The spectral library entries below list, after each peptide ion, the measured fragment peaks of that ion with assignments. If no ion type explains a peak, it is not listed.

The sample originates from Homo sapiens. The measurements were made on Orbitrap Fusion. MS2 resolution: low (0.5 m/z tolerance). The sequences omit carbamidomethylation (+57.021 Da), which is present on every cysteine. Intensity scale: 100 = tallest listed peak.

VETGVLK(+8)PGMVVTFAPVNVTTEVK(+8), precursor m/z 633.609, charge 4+
    201.13[76] <a2>
    229.10[66] <b2>
    254.17[31] <y2>
    330.16[12] <b3>
    365.22[12] <y3-H2O>
    369.11[13] <b4-H2O>
    387.21[17] <b4>
    484.28[45] <y4>
    486.22[22] <b5>
    497.92[63] <y9++>
    560.38[13] <b11++>
    567.35[13] <y5-H2O>
    585.35[65] <y5>
    586.46[19] <y5 isotope>
    599.29[17] <b6>
    651.60[36] <b13-H2O++>
    684.37[23] <y6>
    735.36[12] <b7>
    781.35[13] <y7-NH3>
    798.41[100] <y7>
    799.41[39] <y7 isotope>
    897.50[30] <y8>
    898.48[13] <y8 isotope>
    994.53[80] <y9>
    995.52[39] <y9 isotope>
    1020.59[16] <b10>
    1065.54[15] <y10>
    1073.54[26] <y20++>
    1119.63[30] <b11>
    1120.60[14] <b11 isotope>
    1301.67[18] <b13-H2O>
    1302.65[14] <b13-H2O isotope>
Certainty: 99%

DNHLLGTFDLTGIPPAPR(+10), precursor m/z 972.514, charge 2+
    185.13[6] <y1>
    282.14[7] <y2>
    339.08[9] <a3>
    349.11[25] <b3-H2O>
    367.10[100] <b3>
    368.16[22] <b3 isotope>
    450.26[8] <y4>
    452.23[15] <a4>
    463.19[10] <b4-NH3>
    480.18[43] <b4>
    481.11[15] <b4 isotope>
    498.19[6] <b9-H2O++>
    529.27[21] <y5-H2O>
    547.32[79] <y5>
    548.30[19] <y5 isotope>
    565.31[7] <a5>
    593.26[19] <b5>
    594.30[9] <b5 isotope>
    650.28[7] <b6>
    717.40[9] <y7>
    818.46[8] <y8>
    931.57[23] <y9>
    932.51[12] <y9 isotope>
    963.58[7] <parent-H2O++>
    1046.60[12] <y10>
    1047.53[8] <y10 isotope>
    1193.59[14] <y11>
    1194.61[10] <y11 isotope>
    1294.65[13] <y12>
    1295.66[11] <y12 isotope>
    1351.64[77] <y13>
    1352.63[61] <y13 isotope>
    1464.73[60] <y14>
    1465.72[47] <y14 isotope>
    1577.81[17] <y15>
    1578.79[21] <y15 isotope>
Certainty: 99%

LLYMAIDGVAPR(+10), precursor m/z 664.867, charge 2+
    136.08[83] <imm(Y)>
    185.10[32] <y1>
    199.17[86] <a2>
    227.13[81] <b2>
    264.10[23] <y2-H2O>
    282.12[17] <y2>
    335.12[13] <y3-H2O>
    353.13[18] <y3>
    390.16[24] <b3>
    452.14[8] <y4>
    509.27[93] <y5>
    510.27[16] <y5 isotope>
    624.31[59] <y6>
    625.28[18] <y6 isotope>
    737.36[57] <y7>
    738.42[16] <y7 isotope>
    808.42[100] <y8>
    809.44[40] <y8 isotope>
    939.47[76] <y9>
    940.46[31] <y9 isotope>
    1102.51[72] <y10>
    1103.50[57] <y10 isotope>
Certainty: 99%

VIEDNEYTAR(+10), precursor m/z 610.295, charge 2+
    136.08[67] <imm(Y)>
    185.18[100] <a2 or y1>
    213.09[24] <b2>
    256.12[9] <y2>
    357.18[10] <y3>
    520.28[20] <y4>
    601.45[9] <parent-H2O++>
    649.36[8] <y5>
    763.33[27] <y6>
    764.29[10] <y6 isotope>
    878.34[32] <y7>
    879.32[13] <y7 isotope>
    989.37[15] <y8-H2O>
    1007.35[90] <y8>
    1008.33[55] <y8 isotope>
    1120.41[10] <y9>
Certainty: 99%

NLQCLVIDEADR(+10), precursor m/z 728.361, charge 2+
    185.14[43] <y1>
    200.11[80] <a2>
    228.17[27] <b2>
    339.14[13] <b3-NH3>
    356.17[37] <b3>
    357.16[13] <b3 isotope>
    371.18[18] <y3>
    482.16[8] <y4-H2O>
    499.22[9] <b4-NH3>
    500.26[49] <y4>
    501.24[15] <y4 isotope>
    516.24[12] <b4>
    612.32[7] <b5-NH3>
    615.27[43] <y5>
    616.20[10] <y5 isotope>
    710.41[8] <b6-H2O>
    711.41[10] <b6-NH3 or y6-NH3>
    827.44[69] <y7>
    828.45[33] <y7 isotope>
    940.50[60] <y8>
    941.48[33] <y8 isotope>
    1083.51[7] <y9-NH3>
    1100.54[100] <y9>
    1101.53[55] <y9 isotope>
    1210.59[7] <y10-H2O>
    1211.56[25] <y10-NH3>
    1212.55[15] <y10-NH3 isotope>
    1228.61[44] <y10>
    1229.59[25] <y10 isotope>
Certainty: 99%